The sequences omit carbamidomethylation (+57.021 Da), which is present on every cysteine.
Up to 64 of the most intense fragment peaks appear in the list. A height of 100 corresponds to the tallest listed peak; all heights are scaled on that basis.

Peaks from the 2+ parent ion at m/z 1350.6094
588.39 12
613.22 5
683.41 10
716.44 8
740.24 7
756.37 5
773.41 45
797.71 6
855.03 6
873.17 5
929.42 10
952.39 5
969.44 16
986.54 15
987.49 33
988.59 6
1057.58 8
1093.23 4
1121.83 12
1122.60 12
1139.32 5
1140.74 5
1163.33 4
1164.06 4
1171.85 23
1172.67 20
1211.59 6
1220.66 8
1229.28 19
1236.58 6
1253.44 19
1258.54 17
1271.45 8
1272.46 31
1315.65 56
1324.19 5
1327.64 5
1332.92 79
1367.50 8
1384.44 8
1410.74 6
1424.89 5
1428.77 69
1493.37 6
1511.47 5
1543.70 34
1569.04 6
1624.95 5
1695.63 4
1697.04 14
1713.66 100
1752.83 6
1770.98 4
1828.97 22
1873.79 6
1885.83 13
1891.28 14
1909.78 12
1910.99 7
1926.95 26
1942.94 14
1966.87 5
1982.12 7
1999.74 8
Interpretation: GWNTGNAGGGN(deam)GLDLGSGGAGGVGGAGGAGNGR, probability 0.98
Molecular formula: C107H166N40O43; Precursor error: +0.4 ppm; Intensity explained: 66%; Backbone bonds with an ion: 17 of 32; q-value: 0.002; From protein: Spider silk-constituting element SpiCE-NMi1 (SpiCE-NMi1, A0A8X6WI55); Position in protein: 473-505; Order not shown by the fragments: G1-W2, N3-T4, N6-A7, G10-N11, G12-L13, S17-G19, G22-V23, G25-A26, G27-R33
Marked peaks: 588.39 [y7], 716.44 [y9], 773.41 [y10], 929.42 [y12], 986.54 [y13], 1057.58 [y14], 1258.54 [y17], 1315.65 [y18], 1428.77 [y19], 1543.70 [y20], 1713.66 [y22], 1885.83 [y24], 1942.94 [y25], 1999.74 [y26], 1093.23 [y28^2], 1121.83 [y29^2], 1229.28 [y31^2], 987.49 [b11], 1272.46 [b14], 756.37 [y10-NH3], 1410.74 [y19-H2O], 1982.12 [y26-H2O], 613.22 [b6-NH3], 683.41 [b7-H2O], 740.24 [b8-H2O], 1367.50 [b15-H2O], 1909.78 [b23-H2O], 1966.87 [b24-H2O], 969.44 [b11-H2O or y13-NH3], 1171.85 [y16 or y30^2], 1828.97 [y23 or b22], 988.59 [b11+i]

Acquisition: Material from Trichonephila clavipes was analysed. Sample conditions: material: dragline silk. Digest: trypsin. The instrument used was LTQ Orbitrap. Fragment masses are of low resolution, good to about 0.5 m/z.